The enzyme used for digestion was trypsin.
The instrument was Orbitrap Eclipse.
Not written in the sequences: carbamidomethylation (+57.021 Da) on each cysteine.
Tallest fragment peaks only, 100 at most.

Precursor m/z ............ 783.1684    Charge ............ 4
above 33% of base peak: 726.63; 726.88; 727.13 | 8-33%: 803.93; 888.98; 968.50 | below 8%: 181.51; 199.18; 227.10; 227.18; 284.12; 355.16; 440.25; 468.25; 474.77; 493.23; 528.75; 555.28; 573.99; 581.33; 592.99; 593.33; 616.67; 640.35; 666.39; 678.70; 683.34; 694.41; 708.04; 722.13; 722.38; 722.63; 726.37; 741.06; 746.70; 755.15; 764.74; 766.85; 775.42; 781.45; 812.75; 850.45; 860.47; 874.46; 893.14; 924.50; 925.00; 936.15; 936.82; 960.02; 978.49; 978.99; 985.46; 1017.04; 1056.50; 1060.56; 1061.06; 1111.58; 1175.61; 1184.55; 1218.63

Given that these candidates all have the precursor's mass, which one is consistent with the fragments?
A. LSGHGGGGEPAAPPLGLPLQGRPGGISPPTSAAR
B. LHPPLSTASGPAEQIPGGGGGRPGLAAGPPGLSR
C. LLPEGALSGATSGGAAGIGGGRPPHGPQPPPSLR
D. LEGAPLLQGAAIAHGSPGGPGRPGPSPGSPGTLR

Option C: LLPEGALSGATSGGAAGIGGGRPPHGPQPPPSLR.

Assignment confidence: near certain, 99%
Fragment annotation:
726.88  y32 4+ iso1
727.13  y32 4+ iso2
726.63  y32 4+
803.93  y16 2+
968.50  y32 3+
888.98  y18 2+
812.75  y27 3+
199.18  a2
893.14  y30 3+
925.00  y19 2+ iso1
227.18  b2
666.39  y6
924.50  y19 2+
775.42  y15 2+
850.45  y28 3+
1061.06  y23 2+ iso1
860.47  y17 2+
741.06  y24 3+
468.25  internal PEGAL
616.67  y19 3+
581.33  b6
593.33  y18 3+ iso1
640.35  y12 2+
355.16  internal PEGA
1218.63  y27 2+
1017.04  y22 2+
1060.56  y23 2+
592.99  y18 3+
573.99  y17 3+
694.41  b7
764.74  y25 3+
474.77  y9 2+
936.15  y31 3+
555.28  internal PEGALS
960.02  y20 2+
284.12  internal PEG
781.45  b8